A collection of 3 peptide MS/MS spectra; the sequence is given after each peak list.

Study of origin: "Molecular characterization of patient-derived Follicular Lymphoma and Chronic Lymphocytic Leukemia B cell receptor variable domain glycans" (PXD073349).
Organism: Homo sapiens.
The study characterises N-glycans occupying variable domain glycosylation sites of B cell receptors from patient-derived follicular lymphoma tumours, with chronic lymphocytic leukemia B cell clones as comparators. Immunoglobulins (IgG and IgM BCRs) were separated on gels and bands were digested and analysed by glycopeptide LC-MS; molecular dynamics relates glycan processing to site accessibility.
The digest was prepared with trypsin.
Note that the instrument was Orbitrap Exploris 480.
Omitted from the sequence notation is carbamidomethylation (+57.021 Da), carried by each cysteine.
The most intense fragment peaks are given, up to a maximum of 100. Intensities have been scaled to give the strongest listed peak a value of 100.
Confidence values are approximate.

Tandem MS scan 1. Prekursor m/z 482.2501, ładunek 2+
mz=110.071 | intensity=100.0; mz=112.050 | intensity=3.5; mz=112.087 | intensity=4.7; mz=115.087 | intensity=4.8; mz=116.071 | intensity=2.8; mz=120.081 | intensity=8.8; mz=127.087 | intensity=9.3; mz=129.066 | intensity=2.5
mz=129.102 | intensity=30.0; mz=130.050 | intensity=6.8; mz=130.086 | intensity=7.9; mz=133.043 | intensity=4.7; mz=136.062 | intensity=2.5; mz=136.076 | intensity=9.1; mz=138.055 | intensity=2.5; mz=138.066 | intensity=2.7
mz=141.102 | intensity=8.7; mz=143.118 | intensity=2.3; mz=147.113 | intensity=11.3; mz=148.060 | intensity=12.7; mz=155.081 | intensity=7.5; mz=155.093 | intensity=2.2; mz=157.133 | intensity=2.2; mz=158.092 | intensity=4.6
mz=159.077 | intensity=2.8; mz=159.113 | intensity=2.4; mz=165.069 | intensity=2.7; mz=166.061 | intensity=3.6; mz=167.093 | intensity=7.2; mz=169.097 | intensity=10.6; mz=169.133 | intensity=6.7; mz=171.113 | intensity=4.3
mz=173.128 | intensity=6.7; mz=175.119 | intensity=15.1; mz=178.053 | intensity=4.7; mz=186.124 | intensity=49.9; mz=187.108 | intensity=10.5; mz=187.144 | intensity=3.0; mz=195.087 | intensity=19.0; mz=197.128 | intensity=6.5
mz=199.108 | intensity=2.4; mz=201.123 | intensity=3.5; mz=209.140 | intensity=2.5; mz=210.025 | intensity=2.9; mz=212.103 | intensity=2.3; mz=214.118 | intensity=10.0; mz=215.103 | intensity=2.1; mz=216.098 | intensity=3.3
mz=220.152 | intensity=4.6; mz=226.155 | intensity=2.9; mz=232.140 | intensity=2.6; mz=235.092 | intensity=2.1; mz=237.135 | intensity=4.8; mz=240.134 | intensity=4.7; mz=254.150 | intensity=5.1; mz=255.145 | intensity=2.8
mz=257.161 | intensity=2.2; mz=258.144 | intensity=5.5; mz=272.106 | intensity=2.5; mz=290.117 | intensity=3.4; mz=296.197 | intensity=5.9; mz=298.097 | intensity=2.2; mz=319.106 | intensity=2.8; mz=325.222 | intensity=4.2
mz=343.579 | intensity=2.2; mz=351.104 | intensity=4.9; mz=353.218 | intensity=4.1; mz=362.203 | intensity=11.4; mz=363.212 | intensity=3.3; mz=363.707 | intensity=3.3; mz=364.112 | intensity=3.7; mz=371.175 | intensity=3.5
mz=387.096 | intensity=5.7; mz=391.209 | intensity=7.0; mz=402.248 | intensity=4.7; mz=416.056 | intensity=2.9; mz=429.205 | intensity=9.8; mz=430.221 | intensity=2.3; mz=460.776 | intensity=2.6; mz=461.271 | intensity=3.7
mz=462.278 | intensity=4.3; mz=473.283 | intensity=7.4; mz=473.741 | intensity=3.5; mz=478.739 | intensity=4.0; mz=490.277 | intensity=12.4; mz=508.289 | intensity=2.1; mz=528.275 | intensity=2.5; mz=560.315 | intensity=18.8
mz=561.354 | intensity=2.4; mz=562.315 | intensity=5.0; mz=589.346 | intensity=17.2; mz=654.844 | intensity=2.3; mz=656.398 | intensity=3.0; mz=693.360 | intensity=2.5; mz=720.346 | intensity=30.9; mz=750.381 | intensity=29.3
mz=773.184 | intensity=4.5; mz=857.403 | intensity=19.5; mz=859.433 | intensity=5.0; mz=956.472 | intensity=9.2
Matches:
1. NVGMTVSQK, almost certain, 99%
Modified residues: none | Theoretical neutral mass: 962.4855 Da | Bonds covered: 6 of 8 | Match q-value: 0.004 | Taxon: Homo sapiens
Peak identities: 186.124 = a2 | 129.102 = y1-18 | 750.381 = y7 | 362.203 = y3 | 147.113 = y1 | 214.118 = b2 | 130.086 = y1-17 | 258.144 = y2-17 | 562.315 = y5 | 461.271 = y4 | 473.741 = precursor-17^2 | 693.360 = y6 | 257.161 = y2-18

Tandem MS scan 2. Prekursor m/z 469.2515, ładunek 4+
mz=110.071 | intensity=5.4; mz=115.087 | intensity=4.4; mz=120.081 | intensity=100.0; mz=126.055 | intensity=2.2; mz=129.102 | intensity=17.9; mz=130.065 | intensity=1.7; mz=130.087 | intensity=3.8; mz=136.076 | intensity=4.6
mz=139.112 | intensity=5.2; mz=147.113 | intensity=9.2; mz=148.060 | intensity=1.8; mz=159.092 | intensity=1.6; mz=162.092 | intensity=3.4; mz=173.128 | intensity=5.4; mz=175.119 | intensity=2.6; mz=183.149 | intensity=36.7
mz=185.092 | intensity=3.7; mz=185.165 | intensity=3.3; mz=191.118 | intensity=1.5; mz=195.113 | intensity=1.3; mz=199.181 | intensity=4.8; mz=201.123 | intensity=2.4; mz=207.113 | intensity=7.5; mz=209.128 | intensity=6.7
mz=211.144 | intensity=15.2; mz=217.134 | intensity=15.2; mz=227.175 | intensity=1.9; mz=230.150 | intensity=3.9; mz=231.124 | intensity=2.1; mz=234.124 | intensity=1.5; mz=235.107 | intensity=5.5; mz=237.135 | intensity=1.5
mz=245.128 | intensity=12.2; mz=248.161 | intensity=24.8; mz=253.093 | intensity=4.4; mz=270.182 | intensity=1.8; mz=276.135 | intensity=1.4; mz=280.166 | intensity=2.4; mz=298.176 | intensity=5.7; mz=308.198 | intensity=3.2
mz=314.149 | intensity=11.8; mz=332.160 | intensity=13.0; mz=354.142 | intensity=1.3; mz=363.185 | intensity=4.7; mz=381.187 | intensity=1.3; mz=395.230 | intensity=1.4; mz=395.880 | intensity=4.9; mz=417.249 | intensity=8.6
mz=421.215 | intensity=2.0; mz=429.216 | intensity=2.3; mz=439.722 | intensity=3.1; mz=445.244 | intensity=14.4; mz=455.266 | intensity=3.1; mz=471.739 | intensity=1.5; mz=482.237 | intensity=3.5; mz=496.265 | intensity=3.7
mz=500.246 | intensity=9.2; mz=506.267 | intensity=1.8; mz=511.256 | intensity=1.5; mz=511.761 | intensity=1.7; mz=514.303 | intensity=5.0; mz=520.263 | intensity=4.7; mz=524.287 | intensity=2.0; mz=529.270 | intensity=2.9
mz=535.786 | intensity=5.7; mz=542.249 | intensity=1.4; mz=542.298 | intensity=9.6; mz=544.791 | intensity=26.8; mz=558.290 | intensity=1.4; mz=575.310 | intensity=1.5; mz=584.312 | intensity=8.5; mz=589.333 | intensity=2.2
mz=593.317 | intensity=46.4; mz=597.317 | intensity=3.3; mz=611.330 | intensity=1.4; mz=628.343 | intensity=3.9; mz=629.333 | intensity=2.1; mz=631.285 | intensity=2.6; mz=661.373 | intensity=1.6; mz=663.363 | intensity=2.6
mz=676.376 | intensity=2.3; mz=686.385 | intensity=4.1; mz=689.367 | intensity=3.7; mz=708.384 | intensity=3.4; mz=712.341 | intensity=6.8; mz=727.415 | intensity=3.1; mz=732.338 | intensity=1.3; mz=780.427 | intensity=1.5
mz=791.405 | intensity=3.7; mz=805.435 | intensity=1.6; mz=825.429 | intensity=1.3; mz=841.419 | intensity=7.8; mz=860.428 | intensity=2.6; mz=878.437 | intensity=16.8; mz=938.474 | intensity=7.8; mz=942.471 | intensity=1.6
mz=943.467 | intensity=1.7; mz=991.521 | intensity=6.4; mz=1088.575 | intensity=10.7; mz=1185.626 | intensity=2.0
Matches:
1. FSPIPFPPLSYKHDTK, almost certain, 99%
Modified residues: none | Theoretical neutral mass: 1872.9774 Da | Bonds covered: 14 of 15 | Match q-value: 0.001 | Taxon: Homo sapiens
Peak identities: 120.081 = immonium F | 593.317 = y10^2 | 183.149 = internal-PI-28 | 544.791 = y9^2 | 248.161 = y2 | 129.102 = y1-18 | 878.437 = y7 | 211.144 = internal-PI | 217.134 = internal-PF-28 | 445.244 = b4 | 332.160 = b3 | 245.128 = internal-PF | 314.149 = b3-18 | 1088.575 = y9 | 542.298 = b5 | 147.113 = y1 | 500.246 = y4 | 417.249 = a4 | 584.312 = y10-18^2 | 207.113 = a2 | 991.521 = y8 | 535.786 = y9-18^2 | 298.176 = internal-SPI | 235.107 = b2 | 110.071 = immonium H | 173.128 = internal-LS-28 | 514.303 = a5 | 395.880 = y10^3 | 363.185 = y3 | 136.076 = immonium Y | 253.093 = internal-HD | 686.385 = internal-PPLSYK | 230.150 = y2-18 | 628.343 = y5 | 130.087 = y1-17 | 185.092 = internal-SP | 496.265 = y8^2 | 689.367 = b6 | 791.405 = y6 | 482.237 = y4-18 | 308.198 = internal-PIP | 439.722 = y7^2 | 455.266 = internal-PIPF | 860.428 = y7-18 | 201.123 = internal-LS | 280.166 = internal-SPI-18 | 589.333 = internal-PLSYK | 524.287 = b5-18 | 1185.626 = y10 | 661.373 = a6 | 558.290 = internal-PPLSY | 395.230 = internal-SPIP | 354.142 = internal-HDT | 381.187 = internal-KHD | 195.113 = internal-PP

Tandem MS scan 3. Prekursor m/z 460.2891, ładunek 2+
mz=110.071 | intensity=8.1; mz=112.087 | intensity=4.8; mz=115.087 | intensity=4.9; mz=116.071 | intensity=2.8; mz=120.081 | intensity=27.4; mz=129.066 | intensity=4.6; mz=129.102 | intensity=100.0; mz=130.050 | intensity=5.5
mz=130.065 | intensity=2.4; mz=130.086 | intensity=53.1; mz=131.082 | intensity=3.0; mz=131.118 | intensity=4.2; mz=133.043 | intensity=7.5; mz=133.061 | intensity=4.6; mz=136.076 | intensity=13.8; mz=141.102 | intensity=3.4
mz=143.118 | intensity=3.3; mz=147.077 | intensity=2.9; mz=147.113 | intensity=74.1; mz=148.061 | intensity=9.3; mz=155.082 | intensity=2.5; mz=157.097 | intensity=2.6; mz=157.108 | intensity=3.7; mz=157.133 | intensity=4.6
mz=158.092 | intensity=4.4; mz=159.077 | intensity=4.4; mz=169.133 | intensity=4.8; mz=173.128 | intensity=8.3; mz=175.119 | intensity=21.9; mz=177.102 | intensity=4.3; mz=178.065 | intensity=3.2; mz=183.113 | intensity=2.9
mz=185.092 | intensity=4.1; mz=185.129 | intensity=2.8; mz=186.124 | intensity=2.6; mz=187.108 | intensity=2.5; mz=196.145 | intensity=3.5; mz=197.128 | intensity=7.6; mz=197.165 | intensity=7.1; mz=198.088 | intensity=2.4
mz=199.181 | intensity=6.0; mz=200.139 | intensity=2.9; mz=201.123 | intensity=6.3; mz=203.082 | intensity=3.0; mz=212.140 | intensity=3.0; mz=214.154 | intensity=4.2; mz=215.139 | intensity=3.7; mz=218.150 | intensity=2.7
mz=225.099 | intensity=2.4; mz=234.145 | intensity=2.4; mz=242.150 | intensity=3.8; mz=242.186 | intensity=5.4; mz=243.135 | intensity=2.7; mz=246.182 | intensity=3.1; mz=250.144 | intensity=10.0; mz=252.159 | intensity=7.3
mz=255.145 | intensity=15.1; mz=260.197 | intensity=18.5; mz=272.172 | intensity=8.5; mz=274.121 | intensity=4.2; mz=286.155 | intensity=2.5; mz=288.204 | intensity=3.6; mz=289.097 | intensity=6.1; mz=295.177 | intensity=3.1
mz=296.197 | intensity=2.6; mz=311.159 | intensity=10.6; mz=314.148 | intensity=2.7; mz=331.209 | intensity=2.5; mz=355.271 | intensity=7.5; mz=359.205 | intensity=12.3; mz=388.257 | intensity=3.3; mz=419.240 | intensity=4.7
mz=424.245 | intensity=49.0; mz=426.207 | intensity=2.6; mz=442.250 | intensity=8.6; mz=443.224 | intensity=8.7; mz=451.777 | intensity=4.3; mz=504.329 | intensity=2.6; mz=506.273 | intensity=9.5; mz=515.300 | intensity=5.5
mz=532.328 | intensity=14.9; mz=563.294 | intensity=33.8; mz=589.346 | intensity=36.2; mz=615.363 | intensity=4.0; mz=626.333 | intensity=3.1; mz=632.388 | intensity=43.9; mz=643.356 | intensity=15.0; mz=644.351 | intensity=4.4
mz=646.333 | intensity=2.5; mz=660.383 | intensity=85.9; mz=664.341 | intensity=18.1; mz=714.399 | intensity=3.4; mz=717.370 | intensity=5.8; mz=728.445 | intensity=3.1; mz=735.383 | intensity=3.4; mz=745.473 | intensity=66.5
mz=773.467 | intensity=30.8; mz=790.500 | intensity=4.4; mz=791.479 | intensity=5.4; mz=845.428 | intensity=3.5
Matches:
1. RVYLGALK, highly likely, 95%
Modified residues: none | Theoretical neutral mass: 918.5651 Da | Bonds covered: 5 of 7 | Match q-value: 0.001 | Taxon: Homo sapiens
Peak identities: 129.102 = y1-18 | 660.383 = b6 | 147.113 = y1 | 745.473 = a7 | 130.086 = y1-17 | 632.388 = a6 | 589.346 = b5 | 773.467 = b7 | 260.197 = y2 | 643.356 = b6-17 | 532.328 = b4 | 136.076 = immonium Y | 515.300 = b4-17 | 242.186 = y2-18 | 112.087 = immonium R-17 | 419.240 = b3 | 451.777 = precursor-17^2 | 242.150 = internal-LGA | 388.257 = y4 | 295.177 = b5^2 | 504.329 = a4